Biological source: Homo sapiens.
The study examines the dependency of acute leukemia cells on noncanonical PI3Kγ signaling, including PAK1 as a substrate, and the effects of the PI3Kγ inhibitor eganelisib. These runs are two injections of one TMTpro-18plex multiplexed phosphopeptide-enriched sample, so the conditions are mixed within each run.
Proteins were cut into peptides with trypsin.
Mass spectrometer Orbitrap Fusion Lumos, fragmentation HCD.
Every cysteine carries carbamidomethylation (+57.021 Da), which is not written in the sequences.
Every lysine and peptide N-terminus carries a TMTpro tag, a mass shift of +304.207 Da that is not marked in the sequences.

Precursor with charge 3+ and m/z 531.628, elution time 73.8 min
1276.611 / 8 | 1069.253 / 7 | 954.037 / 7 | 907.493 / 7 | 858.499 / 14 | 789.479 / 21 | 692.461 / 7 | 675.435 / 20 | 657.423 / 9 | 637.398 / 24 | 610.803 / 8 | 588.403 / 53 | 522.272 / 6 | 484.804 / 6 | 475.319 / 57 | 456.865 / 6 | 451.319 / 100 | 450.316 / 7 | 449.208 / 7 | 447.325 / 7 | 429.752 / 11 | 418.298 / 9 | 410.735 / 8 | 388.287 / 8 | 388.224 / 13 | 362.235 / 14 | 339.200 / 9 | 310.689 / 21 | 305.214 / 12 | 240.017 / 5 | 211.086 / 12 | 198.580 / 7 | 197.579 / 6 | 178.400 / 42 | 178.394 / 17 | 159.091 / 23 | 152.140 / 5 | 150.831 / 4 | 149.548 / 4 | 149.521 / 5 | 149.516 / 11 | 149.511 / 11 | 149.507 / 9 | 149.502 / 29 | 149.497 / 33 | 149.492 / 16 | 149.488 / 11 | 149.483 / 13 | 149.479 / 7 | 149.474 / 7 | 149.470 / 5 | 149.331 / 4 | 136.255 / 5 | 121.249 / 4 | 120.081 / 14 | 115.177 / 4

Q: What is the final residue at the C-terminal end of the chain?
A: Lysine (K)

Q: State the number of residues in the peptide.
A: 8 residues long.

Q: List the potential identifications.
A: GILSNS(+79.97)WK
Confidence in the match: 0.99

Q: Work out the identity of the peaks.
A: y1 = 451.319, y2 = 637.398, b1 = 362.235, b2 = 475.319, b3 = 588.403, b4 = 675.435, b5 = 789.479, y2-NH3(2+) = 310.689, y4-H3PO4(2+) = 410.735, y5-H3PO4 = 907.493, b4-H2O = 657.423, b6-H3PO4 = 858.499, a2 = 447.325, immonium W = 159.091, cleaved tag = 305.214